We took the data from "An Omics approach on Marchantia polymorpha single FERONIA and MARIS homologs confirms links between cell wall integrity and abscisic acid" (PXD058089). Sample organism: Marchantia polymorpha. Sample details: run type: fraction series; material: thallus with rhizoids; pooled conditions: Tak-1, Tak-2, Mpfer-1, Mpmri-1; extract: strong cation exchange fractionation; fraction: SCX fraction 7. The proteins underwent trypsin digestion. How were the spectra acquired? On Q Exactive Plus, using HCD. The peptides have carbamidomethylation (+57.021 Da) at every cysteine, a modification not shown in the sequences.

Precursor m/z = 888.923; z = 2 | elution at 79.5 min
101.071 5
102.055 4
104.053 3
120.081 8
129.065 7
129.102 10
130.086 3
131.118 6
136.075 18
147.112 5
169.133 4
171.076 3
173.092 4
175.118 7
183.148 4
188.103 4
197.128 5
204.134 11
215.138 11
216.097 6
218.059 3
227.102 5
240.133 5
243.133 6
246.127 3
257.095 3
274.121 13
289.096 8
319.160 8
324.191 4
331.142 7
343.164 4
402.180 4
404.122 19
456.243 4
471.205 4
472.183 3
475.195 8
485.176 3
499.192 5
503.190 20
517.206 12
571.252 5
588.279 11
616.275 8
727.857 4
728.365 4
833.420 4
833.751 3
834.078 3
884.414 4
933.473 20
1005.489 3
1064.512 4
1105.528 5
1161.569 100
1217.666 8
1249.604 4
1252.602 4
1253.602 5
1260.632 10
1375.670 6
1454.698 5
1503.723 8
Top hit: ICGADVPMPYAANLER - very strong
Modified residues: only the fixed ones; Elemental formula: C76H121N21O24S2; Backbone bonds with an ion: 8 of 15; Residues whose order the peaks leave open: I1-C2, P9-E15
Fragment annotation: 1161.569: y10+, 933.473: y8+, 404.122: internal CGAD, 136.075: imm Y, 274.121: b2+, 517.206: b5+, 215.138: internal LE-CO, 588.279: a6+, 1260.632: y11+, 1503.723: y14+, 616.275: b6+, 289.096: internal CGA, 129.065: internal GA, 175.118: y1+, 331.142: b3+, 1375.670: y12+, 243.133: internal LE, 499.192: b5-H2O+, 101.071: internal GA-CO, 197.128: internal VP, 1064.512: y9+, 402.180: b4+, 169.133: internal VP-CO, 102.055: imm E, 246.127: a2+, 218.059: internal CG, 104.053: imm M